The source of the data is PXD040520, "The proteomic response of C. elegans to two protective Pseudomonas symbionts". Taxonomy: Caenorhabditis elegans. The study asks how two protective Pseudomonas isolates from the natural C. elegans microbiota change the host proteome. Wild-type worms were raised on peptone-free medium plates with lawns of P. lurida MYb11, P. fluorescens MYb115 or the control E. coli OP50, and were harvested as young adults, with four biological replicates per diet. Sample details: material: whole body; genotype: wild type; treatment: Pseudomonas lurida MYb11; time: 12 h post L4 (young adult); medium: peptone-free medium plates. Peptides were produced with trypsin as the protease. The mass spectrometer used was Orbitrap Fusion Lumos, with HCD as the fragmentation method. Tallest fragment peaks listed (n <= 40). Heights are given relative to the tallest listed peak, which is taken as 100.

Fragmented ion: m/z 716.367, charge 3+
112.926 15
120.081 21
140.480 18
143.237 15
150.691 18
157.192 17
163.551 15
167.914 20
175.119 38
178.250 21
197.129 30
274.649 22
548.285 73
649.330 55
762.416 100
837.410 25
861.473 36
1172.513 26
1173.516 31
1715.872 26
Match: SDLSELQEVDGLVLTPFER
Confidence: 90%
Alternatives: n/a
Calculated monoisotopic mass: 2146.0794 Da | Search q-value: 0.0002 | Organism: Caenorhabditis elegans | Precursor neutral mass: 2146.079 Da | Residues whose order the peaks leave open: S1-G11, P16-E18
Assignments: 120.081 immonium F; 175.119 y1; 274.649 y4²⁺; 548.285 y4; 649.330 y5; 762.416 y6; 861.473 y7; 1173.516 b11